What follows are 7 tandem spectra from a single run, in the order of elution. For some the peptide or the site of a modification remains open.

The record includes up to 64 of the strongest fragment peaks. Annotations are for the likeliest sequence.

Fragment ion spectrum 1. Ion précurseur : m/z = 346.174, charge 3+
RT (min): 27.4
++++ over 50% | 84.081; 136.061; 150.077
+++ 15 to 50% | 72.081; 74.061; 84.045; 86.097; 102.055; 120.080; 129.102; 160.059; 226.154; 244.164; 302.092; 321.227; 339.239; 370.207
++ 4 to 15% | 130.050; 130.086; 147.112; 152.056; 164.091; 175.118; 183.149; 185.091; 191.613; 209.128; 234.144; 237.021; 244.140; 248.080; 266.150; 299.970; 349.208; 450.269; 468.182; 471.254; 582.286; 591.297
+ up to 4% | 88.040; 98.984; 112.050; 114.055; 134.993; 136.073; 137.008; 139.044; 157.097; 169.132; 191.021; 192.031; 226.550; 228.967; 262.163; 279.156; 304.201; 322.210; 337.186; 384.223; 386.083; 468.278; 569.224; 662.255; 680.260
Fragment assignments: 147.112 -> y(1) +K, 74.061 -> y(1)++, 244.164 -> y(2) +P, 468.182 -> y(4) +GS[Phospho], 569.224 -> y(5) +T, 226.154 -> b(2) +KP, 339.239 -> b(3) +I, 468.278 -> b(4) +E, 129.102 -> y(1)-H2O, 130.086 -> y(1)-NH3, 157.097 -> y(3)-H3PO4++, 370.207 -> y(4)-H3PO4, 471.254 -> y(5)-H3PO4, 680.260 -> y(6)-H2O, 209.128 -> b(2)-NH3, 321.227 -> b(3)-H2O, 322.210 -> b(3)-NH3, 450.269 -> b(4)-H2O, 84.045 -> immonium E-H2O, 84.081 -> immonium K-NH3, 86.097 -> immonium L/I, 102.055 -> immonium E
Proposed sequence: KPIETGS[Phospho]PK [99%]
Modifications: phosphorylation on S7

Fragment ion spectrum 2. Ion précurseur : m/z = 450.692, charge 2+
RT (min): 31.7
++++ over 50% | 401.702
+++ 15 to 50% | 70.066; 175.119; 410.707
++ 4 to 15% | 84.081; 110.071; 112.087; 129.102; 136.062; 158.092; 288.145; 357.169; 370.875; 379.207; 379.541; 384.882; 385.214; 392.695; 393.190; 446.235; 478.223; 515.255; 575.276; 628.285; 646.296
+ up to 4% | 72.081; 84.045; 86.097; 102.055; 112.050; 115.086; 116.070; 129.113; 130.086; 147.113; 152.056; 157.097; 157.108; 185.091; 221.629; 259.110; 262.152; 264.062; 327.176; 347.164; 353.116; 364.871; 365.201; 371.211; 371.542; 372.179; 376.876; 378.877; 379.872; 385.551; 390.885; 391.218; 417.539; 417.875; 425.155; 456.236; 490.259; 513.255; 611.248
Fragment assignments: 175.119 -> y(1) +R, 347.164 -> y(3) +GD, 446.235 -> y(4) +V, 288.145 -> b(2) +RM, 611.248 -> b(5) +S[Phospho]VG, 157.108 -> y(1)-H2O, 158.092 -> y(1)-NH3, 515.255 -> y(5)-H3PO4, 646.296 -> y(6)-H3PO4, 357.169 -> b(3)-H3PO4, 456.236 -> b(4)-H3PO4, 513.255 -> b(5)-H3PO4, 628.285 -> b(6)-H3PO4, 129.113 -> a(1), 401.702 -> precursor-H3PO4++, 129.102 -> internal VG-CO, 157.097 -> internal VG, 72.081 -> immonium V, 112.087 -> immonium R-NH3
Proposed sequence: RMS[Phospho]VGDR [99%]
Modifications: phosphorylation on S3

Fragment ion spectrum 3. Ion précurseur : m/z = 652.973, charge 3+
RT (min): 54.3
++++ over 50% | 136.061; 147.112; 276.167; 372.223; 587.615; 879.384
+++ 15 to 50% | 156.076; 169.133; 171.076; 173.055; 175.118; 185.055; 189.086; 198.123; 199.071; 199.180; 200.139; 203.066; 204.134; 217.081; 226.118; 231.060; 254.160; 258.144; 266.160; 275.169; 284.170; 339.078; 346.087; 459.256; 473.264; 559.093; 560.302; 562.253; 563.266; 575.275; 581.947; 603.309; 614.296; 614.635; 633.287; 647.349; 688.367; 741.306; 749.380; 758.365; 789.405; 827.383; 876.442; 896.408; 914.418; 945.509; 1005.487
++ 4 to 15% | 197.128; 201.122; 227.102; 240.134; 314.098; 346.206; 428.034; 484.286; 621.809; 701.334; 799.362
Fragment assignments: 147.112 -> y(1) +K, 204.134 -> y(2) +G, 275.169 -> y(3) +A, 346.206 -> y(4) +A, 701.334 -> y(7) +PEE, 758.365 -> y(8) +G, 276.167 -> b(2) +KF, 749.380 -> b(6), 945.509 -> b(8) +PV, 258.144 -> y(3)-NH3, 827.383 -> y(9)-H3PO4, 914.418 -> y(10)-H3PO4, 603.309 -> b(5)-NH3
Proposed sequence: KFSKEEPVSS[Phospho]GPEEAAGK [80%]; KFSKEEPVS[Phospho]SGPEEAAGK [20%]
Localization is not certain.
Protein: Nucleolar protein 56 (NOP56, F6R553); Position in protein: 561-578; Protein's organism: Macaca mulatta

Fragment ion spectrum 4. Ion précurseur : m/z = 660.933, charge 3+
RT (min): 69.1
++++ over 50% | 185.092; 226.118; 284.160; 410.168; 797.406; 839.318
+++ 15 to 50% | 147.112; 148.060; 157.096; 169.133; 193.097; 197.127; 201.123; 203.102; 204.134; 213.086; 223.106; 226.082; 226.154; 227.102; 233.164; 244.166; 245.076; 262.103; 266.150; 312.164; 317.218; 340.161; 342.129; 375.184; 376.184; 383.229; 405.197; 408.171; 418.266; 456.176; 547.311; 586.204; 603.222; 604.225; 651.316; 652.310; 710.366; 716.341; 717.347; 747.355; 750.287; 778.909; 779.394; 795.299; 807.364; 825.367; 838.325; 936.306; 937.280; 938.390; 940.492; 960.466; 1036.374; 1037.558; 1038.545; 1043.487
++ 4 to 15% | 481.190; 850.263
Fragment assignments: 147.112 -> y(1) +K, 204.134 -> y(2) +G, 317.218 -> y(3) +I, 418.266 -> y(4) +T, 547.311 -> y(5) +E, 710.366 -> y(6) +Y, 797.406 -> y(7) +S, 960.466 -> y(8) +Y, 203.102 -> b(2) +TT, 201.123 -> y(4)-NH3++, 779.394 -> y(7)-H2O, 185.092 -> b(2)-H2O, 157.096 -> b(3)-H2O++, 481.190 -> internal SYET
Proposed sequence: TTKS[Phospho]PSDS[Phospho]GYSYETIGK [25%]; TTKS[Phospho]PS[Phospho]DSGYSYETIGK [25%]; TTKSPS[Phospho]DS[Phospho]GYSYETIGK [15%]; T[Phospho]TKS[Phospho]PSDSGYSYETIGK [15%]; something else [20%]
Localization is not certain.

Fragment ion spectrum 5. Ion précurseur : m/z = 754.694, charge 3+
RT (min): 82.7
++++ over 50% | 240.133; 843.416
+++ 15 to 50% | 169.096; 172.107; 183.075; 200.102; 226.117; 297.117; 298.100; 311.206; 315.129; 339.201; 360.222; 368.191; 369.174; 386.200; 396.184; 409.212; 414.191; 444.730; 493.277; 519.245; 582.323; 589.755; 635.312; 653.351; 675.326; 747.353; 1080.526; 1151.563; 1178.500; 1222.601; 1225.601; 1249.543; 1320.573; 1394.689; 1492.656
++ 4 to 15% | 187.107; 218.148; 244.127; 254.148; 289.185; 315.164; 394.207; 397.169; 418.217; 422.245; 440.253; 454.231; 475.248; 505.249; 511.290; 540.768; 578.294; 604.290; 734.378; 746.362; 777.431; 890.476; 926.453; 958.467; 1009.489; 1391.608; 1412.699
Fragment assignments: 218.148 -> y(2) +AK, 289.185 -> y(3) +A, 360.222 -> y(4) +A, 475.248 -> y(5) +D, 604.290 -> y(6) +E, 675.326 -> y(7) +A, 746.362 -> y(8) +A, 843.416 -> y(9) +P, 200.102 -> b(2) +QA, 315.129 -> b(3) +D, 926.453 -> y(10)-H3PO4, 1178.500 -> y(12)-H2O, 589.755 -> y(12)-H2O++, 1249.543 -> y(13)-H2O, 1320.573 -> y(14)-H2O, 1391.608 -> y(15)-H2O, 1412.699 -> y(16)-H3PO4, 1492.656 -> y(16)-H2O, 183.075 -> b(2)-NH3, 297.117 -> b(3)-H2O, 298.100 -> b(3)-NH3, 396.184 -> b(4)-H2O, 397.169 -> b(4)-NH3, 635.312 -> b(7)-H2O, 734.378 -> b(8)-H2O, 172.107 -> a(2), 169.096 -> internal PA, 226.117 -> internal TAA-H2O, 240.133 -> internal PAA, 244.127 -> internal TAA, 315.164 -> internal TAAA, 339.201 -> internal VPAA, 369.174 -> internal PAAE
Proposed sequence: QADVPAAVTAAAATT[Phospho]PAAEDAAAK [85%]; QADVPAAVTAAAAT[Phospho]TPAAEDAAAK [5%]; QADVPAAVT[Phospho]AAAATTPAAEDAAAK [5%]
Localization is not certain.
Modifications: phosphorylation on T15

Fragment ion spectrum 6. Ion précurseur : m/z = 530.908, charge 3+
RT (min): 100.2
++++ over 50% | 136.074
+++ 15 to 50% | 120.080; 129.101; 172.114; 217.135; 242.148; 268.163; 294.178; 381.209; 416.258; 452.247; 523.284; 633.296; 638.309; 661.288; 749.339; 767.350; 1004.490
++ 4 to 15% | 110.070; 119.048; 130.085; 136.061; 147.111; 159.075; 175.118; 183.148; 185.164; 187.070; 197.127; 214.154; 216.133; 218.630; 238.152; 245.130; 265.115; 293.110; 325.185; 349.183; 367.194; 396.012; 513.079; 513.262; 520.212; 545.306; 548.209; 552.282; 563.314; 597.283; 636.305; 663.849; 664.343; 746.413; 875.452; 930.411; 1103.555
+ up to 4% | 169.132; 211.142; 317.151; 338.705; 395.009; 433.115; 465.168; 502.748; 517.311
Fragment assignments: 147.111 -> y(1) +K, 294.178 -> y(2) +F, 381.209 -> y(3) +S, 452.247 -> y(4) +A, 523.284 -> y(5) +A, 638.309 -> y(6) +D, 767.350 -> y(7) +E, 930.411 -> y(8) +Y, 211.142 -> b(2) +LP, 465.168 -> b(4) +SS[Phospho], 661.288 -> b(6) +PV, 129.101 -> y(1)-H2O, 130.085 -> y(1)-NH3, 749.339 -> y(7)-H2O, 367.194 -> b(4)-H3PO4, 563.314 -> b(6)-H3PO4, 183.148 -> a(2), 633.296 -> a(6), 159.075 -> internal AS, 169.132 -> internal PV-CO, 187.070 -> internal DA, 197.127 -> internal PV, 265.115 -> internal YE-CO, 293.110 -> internal YE, 548.209 -> internal PSS[Phospho]PV, 120.080 -> immonium F, 136.074 -> immonium Y
Proposed sequence: LPSS[Phospho]PVYEDAASFK [65%]; LPS[Phospho]SPVYEDAASFK [35%]
Localization is not certain.
Protein: Src substrate cortactin (CTTN, A0A1D5RDP4); Position in protein: 431-444; Protein's organism: Macaca mulatta

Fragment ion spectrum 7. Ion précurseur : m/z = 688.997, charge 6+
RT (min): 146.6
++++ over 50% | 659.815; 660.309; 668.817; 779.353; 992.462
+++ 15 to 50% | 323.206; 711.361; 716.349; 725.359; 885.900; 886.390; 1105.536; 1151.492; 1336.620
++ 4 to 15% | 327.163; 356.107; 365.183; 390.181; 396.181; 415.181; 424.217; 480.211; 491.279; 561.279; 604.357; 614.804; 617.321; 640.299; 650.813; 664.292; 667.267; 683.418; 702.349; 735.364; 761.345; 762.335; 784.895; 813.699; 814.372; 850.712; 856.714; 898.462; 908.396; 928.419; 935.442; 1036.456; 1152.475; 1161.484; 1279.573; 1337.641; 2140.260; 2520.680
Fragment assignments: 365.183 -> y(3) +MSK, 480.211 -> y(4) +D, 779.353 -> y(7) +PTT, 390.181 -> y(7)++, 908.396 -> y(8) +E, 1036.456 -> y(9) +Q, 1151.492 -> y(10) +D, 1279.573 -> y(11) +K, 640.299 -> y(11)++, 885.900 -> y(15)++, 813.699 -> y(21)+++, 1336.620 -> b(13), 668.817 -> b(13)++, 725.359 -> b(14)++ +I, 664.292 -> y(6)-H2O, 761.345 -> y(7)-H2O, 762.335 -> y(7)-NH3, 327.163 -> b(3)-H2O, 424.217 -> b(4)-H2O, 659.815 -> b(13)-H2O++, 660.309 -> b(13)-NH3++, 716.349 -> b(14)-H2O++, 323.206 -> internal KPP, 415.181 -> internal PTTD
Proposed sequence: ESKPPKPADEEAGIIQTSTEHIFSEQKDQEPTTDMSK [90%]
Modifications: none

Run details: Species listed for the study: Macaca mulatta and Rattus norvegicus. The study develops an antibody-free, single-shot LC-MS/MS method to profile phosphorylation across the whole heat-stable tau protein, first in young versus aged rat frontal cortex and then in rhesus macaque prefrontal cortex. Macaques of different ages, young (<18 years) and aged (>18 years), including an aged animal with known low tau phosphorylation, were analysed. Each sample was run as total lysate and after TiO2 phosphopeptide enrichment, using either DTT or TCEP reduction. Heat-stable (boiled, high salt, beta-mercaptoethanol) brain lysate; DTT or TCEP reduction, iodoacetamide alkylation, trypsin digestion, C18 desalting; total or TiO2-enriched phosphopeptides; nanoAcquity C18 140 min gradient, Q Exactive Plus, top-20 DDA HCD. Sample details: material: dorsolateral prefrontal cortex; time: 7 years of age; age group: young; extract: heat-stable fraction, TiO2 phosphopeptide enrichment. Proteins were proteolysed with trypsin.